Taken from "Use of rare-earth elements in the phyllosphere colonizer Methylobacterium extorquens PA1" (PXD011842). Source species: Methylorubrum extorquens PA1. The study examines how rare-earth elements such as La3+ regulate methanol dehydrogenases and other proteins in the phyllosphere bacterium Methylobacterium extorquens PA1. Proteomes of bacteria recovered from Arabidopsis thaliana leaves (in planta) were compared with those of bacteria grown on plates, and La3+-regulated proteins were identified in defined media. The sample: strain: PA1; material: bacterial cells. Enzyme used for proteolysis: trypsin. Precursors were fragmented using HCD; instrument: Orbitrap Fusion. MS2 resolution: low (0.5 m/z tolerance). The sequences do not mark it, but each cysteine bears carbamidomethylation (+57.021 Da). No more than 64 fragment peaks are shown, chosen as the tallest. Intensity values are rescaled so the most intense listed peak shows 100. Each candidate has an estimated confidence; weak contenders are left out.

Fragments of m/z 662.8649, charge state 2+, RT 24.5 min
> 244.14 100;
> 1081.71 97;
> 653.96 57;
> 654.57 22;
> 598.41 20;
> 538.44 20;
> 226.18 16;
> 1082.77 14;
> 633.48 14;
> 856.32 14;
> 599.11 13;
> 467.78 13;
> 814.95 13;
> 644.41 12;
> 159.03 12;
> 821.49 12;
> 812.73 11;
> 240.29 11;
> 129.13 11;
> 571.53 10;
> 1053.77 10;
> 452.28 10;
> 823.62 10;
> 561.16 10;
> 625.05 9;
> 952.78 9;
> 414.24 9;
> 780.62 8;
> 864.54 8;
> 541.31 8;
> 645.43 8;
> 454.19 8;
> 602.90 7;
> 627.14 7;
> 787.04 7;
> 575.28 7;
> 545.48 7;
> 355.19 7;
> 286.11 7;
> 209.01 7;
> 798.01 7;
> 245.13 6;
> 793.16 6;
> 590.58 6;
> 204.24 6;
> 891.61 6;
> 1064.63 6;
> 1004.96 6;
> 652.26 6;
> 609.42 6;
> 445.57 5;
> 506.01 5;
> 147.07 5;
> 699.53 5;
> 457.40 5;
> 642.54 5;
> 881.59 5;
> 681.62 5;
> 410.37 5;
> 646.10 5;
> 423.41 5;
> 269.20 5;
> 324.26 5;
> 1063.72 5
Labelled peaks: 147.07 y1; 244.14 y2; 545.48 y5; 644.41 y6; 598.41 y11++; 286.11 b2; 414.24 b3; 681.62 b6; 780.62 b7; 881.59 b8; 952.78 b9; 1081.71 b10; 129.13 y1-H2O; 226.18 y2-H2O; 355.19 y3-H2O; 269.20 b2-NH3; 864.54 b8-NH3; 1063.72 b10-H2O; 1064.63 b10-NH3; 653.96 p-H2O++; 1082.77 b10 iso1
Leading candidate: ERQPLGVTAEPK, 0.99
PTMs: none
Formula: C57H97N17O19
Precursor mass error: +0.4 ppm
Protein: Uncharacterized protein (KEC54_24055, A0AAX3WCZ8)
Location: 159-170
Taxon: Methylorubrum extorquens
Measured neutral mass: 1323.715 Da
Order not shown by the fragments: P4-G6